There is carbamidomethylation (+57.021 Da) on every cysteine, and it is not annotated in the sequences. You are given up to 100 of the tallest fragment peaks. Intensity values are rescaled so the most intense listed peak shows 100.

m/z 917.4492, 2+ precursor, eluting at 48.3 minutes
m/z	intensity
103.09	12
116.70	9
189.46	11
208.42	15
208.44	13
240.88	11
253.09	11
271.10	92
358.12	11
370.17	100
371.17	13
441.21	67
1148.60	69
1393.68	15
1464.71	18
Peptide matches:
1. (fo)-NQVAMNPTNTVFDAKR	40%
Observed mass: 1832.884 Da
Peak identities: 253.09 = b2-H2O | 271.10 = b2 | 370.17 = b3 | 441.21 = b4 | 1148.60 = y10 | 1393.68 = y12 | 1464.71 = y13

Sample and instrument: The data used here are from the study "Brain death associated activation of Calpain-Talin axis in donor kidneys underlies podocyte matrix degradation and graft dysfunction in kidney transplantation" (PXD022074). The sample was prepared from Homo sapiens. The protease here was trypsin. The peptides were measured on Q Exactive HF.